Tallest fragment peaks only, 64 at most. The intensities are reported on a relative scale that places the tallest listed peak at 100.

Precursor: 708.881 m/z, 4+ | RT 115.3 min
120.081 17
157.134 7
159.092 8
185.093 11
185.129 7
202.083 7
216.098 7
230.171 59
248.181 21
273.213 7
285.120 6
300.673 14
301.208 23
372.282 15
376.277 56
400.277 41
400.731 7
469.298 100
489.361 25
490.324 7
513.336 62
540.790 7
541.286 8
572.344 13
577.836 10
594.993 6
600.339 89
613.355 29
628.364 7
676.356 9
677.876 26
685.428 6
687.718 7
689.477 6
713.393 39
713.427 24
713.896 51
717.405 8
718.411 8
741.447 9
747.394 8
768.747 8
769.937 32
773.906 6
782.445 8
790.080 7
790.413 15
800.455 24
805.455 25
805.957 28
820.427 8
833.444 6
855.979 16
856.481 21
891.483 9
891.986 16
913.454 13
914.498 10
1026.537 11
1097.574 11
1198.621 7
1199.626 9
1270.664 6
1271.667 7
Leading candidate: [+229.1629]-AVC[+57.0215]M[+15.9949]LSNTTAIAEAWARLDHK[+229.1629]
Confidence in the match: 99%
Elemental formula: C117[13C]8H204N32[15N]2O36S2
Monoisotopic mass: 2831.4828 Da
Share of listed intensity explained: 49%
Backbone bonds with an ion: 14 of 20
Stretches of unproven order: C3-L5, S6-T8, W15-R17
Explained peaks:
mz,ion
513.336,y2
230.171,tag ion
376.277,y1
713.896,y10^2 M+1
400.277,b2
713.393,y10^2
769.937,y11^2
613.355,y8^2
805.957,y12^2 M+1
677.876,y9^2
805.455,y12^2
301.208,b1
856.481,y13^2 M+1
855.979,y13^2
372.282,a2
577.836,y7^2
741.447,y4
820.427,b5
159.092,imm. W
273.213,a1
628.364,y3

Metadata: Species: Mus musculus. The sample: material: spinal cord, Triton X-100 insoluble fraction; extract: 0.5% Triton X-100 insoluble fraction. Protein cleavage by trypsin. The instrument in this experiment was Orbitrap Fusion Lumos.